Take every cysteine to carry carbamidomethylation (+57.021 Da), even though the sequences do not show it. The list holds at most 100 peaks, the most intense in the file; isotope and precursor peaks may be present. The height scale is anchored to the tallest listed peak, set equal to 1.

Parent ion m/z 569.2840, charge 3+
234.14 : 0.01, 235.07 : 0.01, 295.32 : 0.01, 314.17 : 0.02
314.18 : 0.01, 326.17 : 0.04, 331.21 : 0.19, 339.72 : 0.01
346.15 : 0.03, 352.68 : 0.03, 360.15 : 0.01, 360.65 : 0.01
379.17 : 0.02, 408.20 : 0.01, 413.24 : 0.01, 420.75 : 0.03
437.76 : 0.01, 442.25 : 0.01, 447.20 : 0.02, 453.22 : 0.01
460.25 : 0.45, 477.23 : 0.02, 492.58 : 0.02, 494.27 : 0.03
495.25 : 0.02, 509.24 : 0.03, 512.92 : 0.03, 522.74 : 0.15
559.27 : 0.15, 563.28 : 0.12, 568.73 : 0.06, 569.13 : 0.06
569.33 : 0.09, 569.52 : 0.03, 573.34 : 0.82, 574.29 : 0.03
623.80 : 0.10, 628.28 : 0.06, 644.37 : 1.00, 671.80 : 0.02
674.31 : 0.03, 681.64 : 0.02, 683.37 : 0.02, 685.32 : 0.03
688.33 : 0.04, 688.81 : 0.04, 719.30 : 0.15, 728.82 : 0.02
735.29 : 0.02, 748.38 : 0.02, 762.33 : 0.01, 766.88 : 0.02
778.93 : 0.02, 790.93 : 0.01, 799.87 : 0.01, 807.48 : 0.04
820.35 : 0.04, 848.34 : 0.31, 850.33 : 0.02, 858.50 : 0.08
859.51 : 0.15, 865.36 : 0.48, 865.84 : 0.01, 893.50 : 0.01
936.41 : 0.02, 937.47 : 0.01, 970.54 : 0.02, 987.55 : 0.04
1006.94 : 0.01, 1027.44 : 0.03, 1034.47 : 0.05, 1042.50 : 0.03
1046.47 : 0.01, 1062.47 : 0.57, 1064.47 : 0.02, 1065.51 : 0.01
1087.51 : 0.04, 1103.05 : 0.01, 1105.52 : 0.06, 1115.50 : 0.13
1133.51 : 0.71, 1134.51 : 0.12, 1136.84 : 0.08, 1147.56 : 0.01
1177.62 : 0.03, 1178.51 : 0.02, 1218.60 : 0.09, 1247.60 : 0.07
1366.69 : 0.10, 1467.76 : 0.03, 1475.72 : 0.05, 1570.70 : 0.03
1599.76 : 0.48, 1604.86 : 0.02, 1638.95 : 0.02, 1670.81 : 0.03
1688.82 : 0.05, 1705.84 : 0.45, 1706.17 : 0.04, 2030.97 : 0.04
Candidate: CRELCEK[+86.0368]AIEVGR
Match probability: 90%
Modifications: hydroxyisobutyrylation on K7; Calculated monoisotopic mass: 1704.8287 Da; Mass error: +0.8 ppm; Explained intensity: 66%; Backbone bonds with an ion: 7 of 12; Observed mass: 1704.830 Da; Stretches of unproven order: C1-L4, V11-R13
Assigned peaks: 314.18 y3-17, 331.21 y3, 360.15 b5(2+), 413.24 AIEV internal, 420.75 y7-18(2+), 442.25 y4-18, 460.25 y4, 494.27 y8(2+), 522.74 b7-18(2+), 559.27 b4, 563.28 precursor-18(3+), 573.34 y5, 574.29 y9(2+), 623.80 b9(2+), 644.37 y6, 688.33 b10(2+), 719.30 b5, 820.35 a6, 848.34 b6, 858.50 y7, 987.55 y8, 1034.47 a7, 1062.47 b7, 1105.52 a8, 1115.50 b8-18, 1133.51 b8, 1134.51 b8 M+1, 1147.56 y9, 1705.84 precursor

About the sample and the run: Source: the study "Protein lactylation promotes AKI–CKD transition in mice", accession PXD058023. The specimen is from Mus musculus. Conditions of this sample: material: kidney. Cleaved with trypsin. MS used: timsTOF Pro. Processing: isotope clusters collapsed and converted to charge 1; other peaks left as measured.